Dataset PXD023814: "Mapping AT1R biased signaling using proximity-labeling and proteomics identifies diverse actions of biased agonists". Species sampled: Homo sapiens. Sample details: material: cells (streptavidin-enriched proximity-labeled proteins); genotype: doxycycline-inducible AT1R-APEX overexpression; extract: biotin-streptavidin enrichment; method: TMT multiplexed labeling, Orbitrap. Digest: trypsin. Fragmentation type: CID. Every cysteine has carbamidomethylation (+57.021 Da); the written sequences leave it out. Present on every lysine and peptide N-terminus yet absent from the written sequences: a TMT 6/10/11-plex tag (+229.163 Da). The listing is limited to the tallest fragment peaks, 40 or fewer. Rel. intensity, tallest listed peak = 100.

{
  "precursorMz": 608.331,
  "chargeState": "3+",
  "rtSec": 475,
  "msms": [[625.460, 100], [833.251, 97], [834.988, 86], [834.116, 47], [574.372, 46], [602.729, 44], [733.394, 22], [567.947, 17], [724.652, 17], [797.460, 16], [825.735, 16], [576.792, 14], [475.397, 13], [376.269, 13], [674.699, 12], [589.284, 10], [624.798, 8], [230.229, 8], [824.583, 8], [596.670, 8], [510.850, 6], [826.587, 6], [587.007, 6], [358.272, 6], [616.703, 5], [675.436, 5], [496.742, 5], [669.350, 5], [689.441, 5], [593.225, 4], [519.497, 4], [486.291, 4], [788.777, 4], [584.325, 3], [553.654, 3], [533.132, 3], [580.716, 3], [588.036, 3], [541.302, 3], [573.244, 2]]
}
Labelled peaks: 376.269 -> y1; 541.302 -> y7 2+; 669.350 -> y9 2+; 733.394 -> y10 2+; 486.291 -> b2; 358.272 -> y1-H2O
Candidates, best first:
1) QQQQQQNDVVK, carrying a sodium ion in place of a proton (+21.982 Da) at an undetermined site - 40%
2) NQRRSESRPGNHR - 20%
Another sequence also explains some of the peaks.
Neutral mass: 1821.971 Da